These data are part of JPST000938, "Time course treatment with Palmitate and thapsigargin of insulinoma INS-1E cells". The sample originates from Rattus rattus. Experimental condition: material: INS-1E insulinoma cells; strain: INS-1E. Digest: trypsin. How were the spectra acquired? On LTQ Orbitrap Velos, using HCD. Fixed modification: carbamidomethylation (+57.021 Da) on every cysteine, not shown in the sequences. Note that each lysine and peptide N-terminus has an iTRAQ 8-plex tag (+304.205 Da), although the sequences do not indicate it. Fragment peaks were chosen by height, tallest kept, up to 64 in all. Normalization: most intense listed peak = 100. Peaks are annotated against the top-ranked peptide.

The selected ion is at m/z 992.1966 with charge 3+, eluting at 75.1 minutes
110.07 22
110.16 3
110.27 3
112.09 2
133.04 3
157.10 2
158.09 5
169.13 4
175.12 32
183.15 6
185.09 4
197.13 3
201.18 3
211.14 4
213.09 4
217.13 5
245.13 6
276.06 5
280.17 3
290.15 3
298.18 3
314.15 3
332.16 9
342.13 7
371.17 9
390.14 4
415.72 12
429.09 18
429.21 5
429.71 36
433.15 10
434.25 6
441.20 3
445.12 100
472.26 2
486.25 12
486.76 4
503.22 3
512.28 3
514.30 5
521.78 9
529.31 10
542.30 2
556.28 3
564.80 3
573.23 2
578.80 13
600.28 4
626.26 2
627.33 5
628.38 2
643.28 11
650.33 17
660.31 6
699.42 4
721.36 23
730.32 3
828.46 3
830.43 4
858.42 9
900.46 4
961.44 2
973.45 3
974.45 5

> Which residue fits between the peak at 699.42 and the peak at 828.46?
The residue mass of glutamate (E) is 129.04, which matches the gap of 129.04.

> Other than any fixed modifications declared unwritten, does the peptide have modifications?
None.

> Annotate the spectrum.
| m/z | ion |
|---|---|
| 110.07 | imm H |
| 112.09 | imm R-17 |
| 158.09 | y1-17 |
| 169.13 | int(PV-28) |
| 175.12 | y1 |
| 183.15 | int(LP-28) |
| 185.09 | int(PD-28) |
| 197.13 | int(PV) |
| 211.14 | int(LP) |
| 213.09 | int(PD) |
| 342.13 | int(PDE) |
| 429.71 | b5^2 |
| 434.25 | b1 |
| 441.20 | int(PDEV) |
| 486.25 | b6^2 |
| 512.28 | y5-17 |
| 521.78 | b7^2 |
| 529.31 | y5 |
| 578.80 | b8^2 |
| 627.33 | b9^2 |
| 628.38 | y6 |
| 650.33 | b3 |
| 699.42 | y7 |
| 721.36 | b4 |
| 828.46 | y8 |
| 830.43 | b13-18^2 |
| 858.42 | b5 |

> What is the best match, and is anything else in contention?
#1 ETDAHLANPVLPDEVLQEAVPGSIR 0.99

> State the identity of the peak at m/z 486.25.
That peak, m/z 486.25, is b6^2: the first 6 residues (ETDAHL), charge 2+.